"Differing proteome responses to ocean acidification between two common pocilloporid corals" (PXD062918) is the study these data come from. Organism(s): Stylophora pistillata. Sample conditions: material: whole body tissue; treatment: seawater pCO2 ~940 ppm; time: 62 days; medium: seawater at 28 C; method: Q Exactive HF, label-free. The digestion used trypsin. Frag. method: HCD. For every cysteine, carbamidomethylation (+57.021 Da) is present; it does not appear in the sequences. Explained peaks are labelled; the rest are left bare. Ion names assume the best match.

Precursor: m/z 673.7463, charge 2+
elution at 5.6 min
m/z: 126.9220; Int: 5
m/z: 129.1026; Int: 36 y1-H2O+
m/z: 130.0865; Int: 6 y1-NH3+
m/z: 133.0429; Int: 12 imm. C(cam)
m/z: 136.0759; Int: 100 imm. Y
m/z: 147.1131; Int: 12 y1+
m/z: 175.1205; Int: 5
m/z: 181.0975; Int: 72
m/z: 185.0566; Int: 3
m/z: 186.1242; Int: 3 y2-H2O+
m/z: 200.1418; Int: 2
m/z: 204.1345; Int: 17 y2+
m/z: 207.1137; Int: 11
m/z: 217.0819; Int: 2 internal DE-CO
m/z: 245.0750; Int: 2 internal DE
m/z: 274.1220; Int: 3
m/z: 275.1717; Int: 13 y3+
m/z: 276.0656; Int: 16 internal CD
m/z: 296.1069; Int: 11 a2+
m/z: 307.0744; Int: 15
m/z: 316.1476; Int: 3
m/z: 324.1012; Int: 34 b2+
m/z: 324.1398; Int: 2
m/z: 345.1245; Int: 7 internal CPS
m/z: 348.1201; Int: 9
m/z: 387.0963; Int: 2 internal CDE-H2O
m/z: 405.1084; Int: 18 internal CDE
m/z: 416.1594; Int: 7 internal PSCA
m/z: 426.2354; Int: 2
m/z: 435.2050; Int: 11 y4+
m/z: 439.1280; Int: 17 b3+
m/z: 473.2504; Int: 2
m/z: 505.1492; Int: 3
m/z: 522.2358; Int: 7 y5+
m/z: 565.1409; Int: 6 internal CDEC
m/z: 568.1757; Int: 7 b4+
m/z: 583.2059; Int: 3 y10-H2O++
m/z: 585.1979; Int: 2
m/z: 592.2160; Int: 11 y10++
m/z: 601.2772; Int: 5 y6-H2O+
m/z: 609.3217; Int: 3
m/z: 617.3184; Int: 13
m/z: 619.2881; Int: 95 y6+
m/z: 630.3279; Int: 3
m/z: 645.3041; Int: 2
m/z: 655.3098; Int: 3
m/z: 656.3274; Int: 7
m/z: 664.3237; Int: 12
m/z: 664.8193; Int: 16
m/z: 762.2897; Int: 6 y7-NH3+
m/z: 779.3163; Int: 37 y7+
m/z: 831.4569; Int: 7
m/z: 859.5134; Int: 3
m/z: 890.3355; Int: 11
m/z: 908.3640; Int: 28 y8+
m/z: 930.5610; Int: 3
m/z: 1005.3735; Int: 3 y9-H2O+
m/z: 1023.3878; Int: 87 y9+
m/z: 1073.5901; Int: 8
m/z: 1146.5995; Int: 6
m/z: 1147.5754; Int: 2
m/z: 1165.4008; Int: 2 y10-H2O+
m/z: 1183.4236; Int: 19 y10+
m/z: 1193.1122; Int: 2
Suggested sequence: YCDECPSCAGK - secure
Modifications: only the fixed ones
Calculated mass: 1345.4737 Da
Precursor mass error: +3.2 ppm
Matched intensity: 73%
Source protein: Integrin beta (ITGB1, A0A2B4SZP4)
Protein positions: 623-633
Organism: Stylophora pistillata
Measured neutral mass: 1345.478 Da
Residues whose order the peaks leave open: none